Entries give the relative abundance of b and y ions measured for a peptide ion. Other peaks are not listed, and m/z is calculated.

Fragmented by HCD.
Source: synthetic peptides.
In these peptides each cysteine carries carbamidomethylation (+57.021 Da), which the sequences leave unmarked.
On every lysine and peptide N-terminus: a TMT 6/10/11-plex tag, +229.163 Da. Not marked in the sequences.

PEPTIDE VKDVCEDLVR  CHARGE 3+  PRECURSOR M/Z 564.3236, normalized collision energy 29
m/z: 175.119, relInt: 0.30, id: y1+
m/z: 274.187, relInt: 0.02, id: y2+
m/z: 329.239, relInt: 0.03, id: b1+
m/z: 343.752, relInt: 0.05, id: b2++
m/z: 387.271, relInt: 0.43, id: y3+
m/z: 401.265, relInt: 0.74, id: b3++
m/z: 450.800, relInt: 0.11, id: b4++
m/z: 502.298, relInt: 0.07, id: y4+
m/z: 530.815, relInt: 0.06, id: b5++
m/z: 595.336, relInt: 0.14, id: b6++
m/z: 631.341, relInt: 0.02, id: y5+
m/z: 652.850, relInt: 1.00, id: b7++
m/z: 681.866, relInt: 0.07, id: y9++
m/z: 709.392, relInt: 0.34, id: b8++
m/z: 758.926, relInt: 0.22, id: b9++
m/z: 791.372, relInt: 0.04, id: y6+
m/z: 890.440, relInt: 0.15, id: y7+
m/z: 1005.467, relInt: 0.02, id: y8+

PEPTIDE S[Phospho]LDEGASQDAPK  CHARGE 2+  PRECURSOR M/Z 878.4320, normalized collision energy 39
m/z: 376.276, relInt: 0.63, id: y1+
m/z: 397.169, relInt: 0.12, id: b1+
m/z: 473.328, relInt: 1.00, id: y2+
m/z: 544.366, relInt: 0.53, id: y3+
m/z: 625.280, relInt: 0.06, id: b3+
m/z: 659.393, relInt: 0.09, id: y4+
m/z: 787.451, relInt: 0.05, id: y5+
m/z: 874.483, relInt: 0.08, id: y6+
m/z: 1002.542, relInt: 0.04, id: y8+
m/z: 1131.584, relInt: 0.03, id: y9+

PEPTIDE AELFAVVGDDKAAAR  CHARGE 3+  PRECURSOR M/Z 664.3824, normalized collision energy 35
m/z: 175.119, relInt: 0.42, id: y1+
m/z: 246.156, relInt: 0.06, id: y2+
m/z: 301.207, relInt: 0.17, id: b1+
m/z: 317.193, relInt: 0.05, id: y3+
m/z: 373.248, relInt: 1.00, id: y5++
m/z: 388.230, relInt: 0.07, id: y4+
m/z: 430.250, relInt: 0.39, id: b2+
m/z: 488.275, relInt: 0.05, id: y7++
m/z: 516.785, relInt: 0.10, id: y8++
m/z: 543.334, relInt: 0.40, id: b3+
m/z: 566.320, relInt: 0.22, id: y9++
m/z: 615.854, relInt: 0.14, id: y10++
m/z: 651.372, relInt: 0.19, id: y11++
m/z: 690.402, relInt: 0.44, id: b4+
m/z: 724.907, relInt: 0.20, id: y12++
m/z: 745.488, relInt: 0.08, id: y5+
m/z: 761.440, relInt: 0.72, id: b5+
m/z: 781.449, relInt: 0.19, id: y13++
m/z: 802.458, relInt: 0.07, id: b11++
m/z: 837.977, relInt: 0.08, id: b12++
m/z: 845.970, relInt: 0.16, id: y14++
m/z: 860.515, relInt: 0.49, id: y6+
m/z: 873.496, relInt: 0.19, id: b13++
m/z: 909.014, relInt: 0.22, id: b14++
m/z: 959.576, relInt: 0.11, id: b7+
m/z: 975.542, relInt: 0.06, id: y7+
m/z: 1032.564, relInt: 0.23, id: y8+
m/z: 1131.632, relInt: 0.33, id: y9+
m/z: 1230.700, relInt: 0.08, id: y10+
m/z: 1246.652, relInt: 0.12, id: b10+
m/z: 1301.737, relInt: 0.07, id: y11+
m/z: 1448.806, relInt: 0.03, id: y12+

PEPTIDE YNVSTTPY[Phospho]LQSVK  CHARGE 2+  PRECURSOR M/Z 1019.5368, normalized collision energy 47
m/z: 376.276, relInt: 0.60, id: y1+
m/z: 393.234, relInt: 0.65, id: b1+
m/z: 475.344, relInt: 0.17, id: y2+
m/z: 507.276, relInt: 1.00, id: b2+
m/z: 562.376, relInt: 0.23, id: y3+
m/z: 606.345, relInt: 0.33, id: b3+
m/z: 690.435, relInt: 0.07, id: y4+
m/z: 693.377, relInt: 0.28, id: b4+
m/z: 794.425, relInt: 0.13, id: b5+
m/z: 803.519, relInt: 0.06, id: y5+
m/z: 895.472, relInt: 0.09, id: b6+
m/z: 1143.601, relInt: 0.01, id: y7+

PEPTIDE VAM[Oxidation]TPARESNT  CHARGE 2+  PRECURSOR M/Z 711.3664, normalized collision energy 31
m/z: 120.066, relInt: 0.01, id: y1+
m/z: 234.108, relInt: 0.05, id: y2+
m/z: 321.140, relInt: 0.02, id: y3+
m/z: 329.239, relInt: 0.86, id: b1+
m/z: 387.691, relInt: 0.01, id: y7++
m/z: 400.276, relInt: 0.30, id: b2+
m/z: 486.779, relInt: 0.15, id: b7++
m/z: 547.311, relInt: 0.13, id: b3+
m/z: 551.300, relInt: 0.12, id: b8++
m/z: 594.816, relInt: 0.07, id: b9++
m/z: 606.284, relInt: 0.03, id: y5+
m/z: 648.359, relInt: 1.00, id: b4+
m/z: 651.837, relInt: 0.37, id: b10++
m/z: 774.374, relInt: 0.58, id: y7+
m/z: 816.449, relInt: 0.08, id: b6+
m/z: 875.422, relInt: 0.14, id: y8+
m/z: 1022.457, relInt: 0.06, id: y9+
m/z: 1093.494, relInt: 0.29, id: y10+

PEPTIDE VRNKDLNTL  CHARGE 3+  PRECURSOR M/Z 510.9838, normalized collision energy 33
m/z: 536.337, relInt: 1.00, id: b5++

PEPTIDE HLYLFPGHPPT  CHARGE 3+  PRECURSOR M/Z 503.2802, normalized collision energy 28
m/z: 184.118, relInt: 0.01, id: b1++
m/z: 217.118, relInt: 0.11, id: y2+
m/z: 240.660, relInt: 0.07, id: b2++
m/z: 303.156, relInt: 0.35, id: y6++
m/z: 314.171, relInt: 1.00, id: y3+
m/z: 322.192, relInt: 0.59, id: b3++
m/z: 367.229, relInt: 0.25, id: b1+
m/z: 376.690, relInt: 0.11, id: y7++
m/z: 378.734, relInt: 0.53, id: b4++
m/z: 451.230, relInt: 0.05, id: y4+
m/z: 452.268, relInt: 0.03, id: b5++
m/z: 480.313, relInt: 0.49, id: b2+
m/z: 508.251, relInt: 0.04, id: y5+
m/z: 529.305, relInt: 0.01, id: b7++
m/z: 597.835, relInt: 0.04, id: b8++
m/z: 605.304, relInt: 0.78, id: y6+
m/z: 643.377, relInt: 0.55, id: b3+
m/z: 752.373, relInt: 0.19, id: y7+
m/z: 756.461, relInt: 0.42, id: b4+
m/z: 865.457, relInt: 0.07, id: y8+
m/z: 903.529, relInt: 0.10, id: b5+
m/z: 1028.520, relInt: 0.01, id: y9+
m/z: 1057.603, relInt: 0.04, id: b7+

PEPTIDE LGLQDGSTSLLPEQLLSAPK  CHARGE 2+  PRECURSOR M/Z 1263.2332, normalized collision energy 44
m/z: 343.254, relInt: 0.30, id: b1+
m/z: 376.276, relInt: 0.29, id: y1+
m/z: 400.276, relInt: 0.40, id: b2+
m/z: 473.328, relInt: 1.00, id: y2+
m/z: 513.360, relInt: 0.30, id: b3+
m/z: 544.366, relInt: 0.14, id: y3+
m/z: 631.398, relInt: 0.15, id: y4+
m/z: 641.418, relInt: 0.20, id: b4+
m/z: 744.482, relInt: 0.06, id: y5+
m/z: 756.445, relInt: 0.53, id: b5+
m/z: 813.467, relInt: 0.12, id: b6+
m/z: 857.566, relInt: 0.02, id: y6+
m/z: 900.499, relInt: 0.16, id: b7+
m/z: 1001.547, relInt: 0.13, id: b8+
m/z: 1088.578, relInt: 0.36, id: b9+
m/z: 1201.663, relInt: 0.23, id: b10+
m/z: 1211.720, relInt: 0.02, id: y9+
m/z: 1314.747, relInt: 0.15, id: b11+

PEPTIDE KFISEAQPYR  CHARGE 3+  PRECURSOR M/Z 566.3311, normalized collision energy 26
m/z: 175.119, relInt: 0.36, id: y1+
m/z: 294.218, relInt: 0.16, id: b1++
m/z: 367.752, relInt: 0.20, id: b2++
m/z: 424.294, relInt: 0.51, id: b3++
m/z: 435.235, relInt: 0.09, id: y3+
m/z: 467.810, relInt: 0.09, id: b4++
m/z: 532.331, relInt: 0.41, id: b5++
m/z: 563.294, relInt: 0.04, id: y4+
m/z: 567.850, relInt: 0.22, id: b6++
m/z: 587.428, relInt: 0.02, id: b1+
m/z: 631.879, relInt: 1.00, id: b7++
m/z: 634.331, relInt: 0.20, id: y5+
m/z: 680.405, relInt: 0.04, id: b8++
m/z: 761.937, relInt: 0.26, id: b9++
m/z: 763.373, relInt: 0.05, id: y6+
m/z: 850.405, relInt: 0.30, id: y7+
m/z: 963.489, relInt: 0.06, id: y8+
m/z: 1110.558, relInt: 0.07, id: y9+
m/z: 1262.751, relInt: 0.02, id: b7+

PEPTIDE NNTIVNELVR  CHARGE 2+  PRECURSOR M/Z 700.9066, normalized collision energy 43
m/z: 175.119, relInt: 1.00, id: y1+
m/z: 274.187, relInt: 0.09, id: y2+
m/z: 344.213, relInt: 0.23, id: b1+
m/z: 387.271, relInt: 0.25, id: y3+
m/z: 458.256, relInt: 0.22, id: b2+
m/z: 516.314, relInt: 0.08, id: y4+
m/z: 559.304, relInt: 0.51, id: b3+
m/z: 630.357, relInt: 0.08, id: y5+
m/z: 672.388, relInt: 0.50, id: b4+
m/z: 729.425, relInt: 0.09, id: y6+
m/z: 771.456, relInt: 0.30, id: b5+
m/z: 842.509, relInt: 0.09, id: y7+
m/z: 885.499, relInt: 0.22, id: b6+
m/z: 943.557, relInt: 0.07, id: y8+
m/z: 1014.542, relInt: 0.21, id: b7+
m/z: 1057.600, relInt: 0.09, id: y9+
m/z: 1127.626, relInt: 0.05, id: b8+

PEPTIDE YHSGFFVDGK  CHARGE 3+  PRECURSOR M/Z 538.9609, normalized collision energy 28
m/z: 265.650, relInt: 0.03, id: b2++
m/z: 309.166, relInt: 0.04, id: b3++
m/z: 324.200, relInt: 0.03, id: y4++
m/z: 337.677, relInt: 0.22, id: b4++
m/z: 376.276, relInt: 0.05, id: y1+
m/z: 393.234, relInt: 0.02, id: b1+
m/z: 411.211, relInt: 0.72, id: b5++
m/z: 433.297, relInt: 0.47, id: y2+
m/z: 484.745, relInt: 0.71, id: b6++
m/z: 530.292, relInt: 0.09, id: b2+
m/z: 534.279, relInt: 0.18, id: b7++
m/z: 548.324, relInt: 1.00, id: y3+
m/z: 591.793, relInt: 0.19, id: b8++
m/z: 617.324, relInt: 0.02, id: b3+
m/z: 647.393, relInt: 0.34, id: y4+
m/z: 674.346, relInt: 0.06, id: b4+
m/z: 794.461, relInt: 0.10, id: y5+
m/z: 821.414, relInt: 0.13, id: b5+
m/z: 941.529, relInt: 0.01, id: y6+
m/z: 968.483, relInt: 0.06, id: b6+

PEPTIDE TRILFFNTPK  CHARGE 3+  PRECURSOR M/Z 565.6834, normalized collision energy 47
m/z: 237.168, relInt: 0.15, id: y2++
m/z: 244.163, relInt: 0.35, id: b2++
m/z: 300.705, relInt: 0.07, id: b3++
m/z: 331.218, relInt: 0.09, id: b1+
m/z: 357.247, relInt: 0.11, id: b4++
m/z: 376.276, relInt: 0.67, id: y1+
m/z: 430.781, relInt: 0.11, id: b5++
m/z: 473.328, relInt: 1.00, id: y2+
m/z: 487.319, relInt: 0.10, id: b2+
m/z: 504.316, relInt: 0.08, id: b6++
m/z: 561.337, relInt: 0.13, id: b7++
m/z: 574.376, relInt: 0.08, id: y3+
m/z: 600.403, relInt: 0.04, id: b3+
m/z: 611.861, relInt: 0.01, id: b8++
m/z: 688.419, relInt: 0.04, id: y4+
m/z: 713.487, relInt: 0.07, id: b4+
m/z: 835.488, relInt: 0.03, id: y5+
m/z: 860.556, relInt: 0.07, id: b5+
m/z: 982.556, relInt: 0.01, id: y6+
m/z: 1007.624, relInt: 0.04, id: b6+
m/z: 1095.640, relInt: 0.01, id: y7+
m/z: 1121.667, relInt: 0.04, id: b7+

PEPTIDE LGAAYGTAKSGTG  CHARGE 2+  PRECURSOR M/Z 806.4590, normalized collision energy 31
m/z: 400.276, relInt: 0.12, id: b2+
m/z: 471.313, relInt: 0.62, id: b3+
m/z: 542.350, relInt: 1.00, id: b4+
m/z: 646.392, relInt: 0.87, id: b9++
m/z: 678.398, relInt: 0.45, id: y5+
m/z: 689.908, relInt: 0.49, id: b10++
m/z: 705.413, relInt: 0.55, id: b5+
m/z: 718.419, relInt: 0.36, id: b11++
m/z: 749.435, relInt: 0.38, id: y6+
m/z: 762.435, relInt: 0.17, id: b6+
m/z: 768.943, relInt: 0.48, id: b12++
m/z: 850.483, relInt: 0.21, id: y7+
m/z: 863.482, relInt: 0.24, id: b7+
m/z: 907.505, relInt: 0.76, id: y8+
m/z: 934.520, relInt: 0.15, id: b8+
m/z: 1070.568, relInt: 0.51, id: y9+
m/z: 1141.605, relInt: 0.23, id: y10+

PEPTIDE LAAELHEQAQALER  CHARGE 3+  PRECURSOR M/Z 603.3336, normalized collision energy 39
m/z: 175.119, relInt: 0.26, id: y1+
m/z: 304.162, relInt: 0.04, id: y2+
m/z: 343.254, relInt: 0.10, id: b1+
m/z: 414.291, relInt: 0.14, id: b2+
m/z: 417.246, relInt: 0.04, id: y3+
m/z: 432.761, relInt: 0.29, id: b6++
m/z: 485.328, relInt: 0.22, id: b3+
m/z: 488.283, relInt: 0.12, id: y4+
m/z: 497.282, relInt: 0.23, id: b7++
m/z: 541.273, relInt: 0.17, id: y9++
m/z: 561.311, relInt: 0.15, id: b8++
m/z: 596.830, relInt: 0.16, id: b9++
m/z: 597.815, relInt: 0.05, id: y10++
m/z: 614.371, relInt: 1.00, id: b4+
m/z: 616.341, relInt: 0.13, id: y5+
m/z: 660.859, relInt: 0.07, id: b10++
m/z: 687.378, relInt: 0.27, id: y6+
m/z: 696.378, relInt: 0.05, id: b11++
m/z: 697.855, relInt: 0.07, id: y12++
m/z: 727.455, relInt: 0.69, id: b5+
m/z: 733.373, relInt: 0.01, id: y13++
m/z: 815.437, relInt: 0.33, id: y7+
m/z: 817.441, relInt: 0.03, id: b13++
m/z: 864.514, relInt: 0.02, id: b6+
m/z: 944.480, relInt: 0.34, id: y8+
m/z: 993.557, relInt: 0.01, id: b7+
m/z: 1081.538, relInt: 0.05, id: y9+